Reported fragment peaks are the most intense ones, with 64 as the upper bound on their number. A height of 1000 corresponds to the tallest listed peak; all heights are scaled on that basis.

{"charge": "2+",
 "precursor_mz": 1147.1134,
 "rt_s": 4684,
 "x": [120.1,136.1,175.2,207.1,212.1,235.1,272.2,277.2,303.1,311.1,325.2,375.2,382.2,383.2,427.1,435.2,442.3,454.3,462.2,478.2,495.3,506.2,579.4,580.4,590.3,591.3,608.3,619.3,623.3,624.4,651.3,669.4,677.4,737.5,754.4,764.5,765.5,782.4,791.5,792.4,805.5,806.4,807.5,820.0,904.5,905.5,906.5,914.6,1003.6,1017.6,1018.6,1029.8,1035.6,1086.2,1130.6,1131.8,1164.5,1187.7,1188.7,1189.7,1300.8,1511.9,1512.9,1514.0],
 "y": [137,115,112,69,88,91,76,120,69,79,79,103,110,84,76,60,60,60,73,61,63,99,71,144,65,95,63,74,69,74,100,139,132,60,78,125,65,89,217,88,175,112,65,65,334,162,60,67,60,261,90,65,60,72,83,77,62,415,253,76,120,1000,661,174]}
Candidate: AYFETGLPNLGLLLNSQSSLR
Match confidence: very strong, 99%
Close rivals: nothing close
Theoretical neutral mass: 2292.2114 Da
Precursor mass error: +0.4 ppm
Bond coverage: 15 of 20
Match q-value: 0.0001
Measured neutral mass: 2292.212 Da
Annotated peaks:
ion	m/z
immonium F	120.1
immonium Y	136.1
y1	175.2
a2	207.1
b2	235.1
y3	375.2
b3	382.2
y4	462.2
y5	590.3
b6-H2O	651.3
b6	669.4
y6	677.4
a7	754.4
b7-H2O	764.5
b7-H2O isotope	765.5
b7	782.4
y7	791.5
y7 isotope	792.4
y8	904.5
y8 isotope	905.5
y9	1017.6
y9 isotope	1018.6
y10	1130.6
y11	1187.7
y11 isotope	1188.7
y12	1300.8
y14	1511.9
y14 isotope	1512.9

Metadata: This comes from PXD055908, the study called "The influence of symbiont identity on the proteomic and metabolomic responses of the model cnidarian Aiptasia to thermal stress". Sample from Exaiptasia diaphana. Sample conditions: material: host tissue fraction (symbionts removed). For digestion, trypsin was used. Recorded with HCD fragmentation (instrument: Orbitrap Fusion Lumos). Fragment m/z values are accurate only to about 0.5.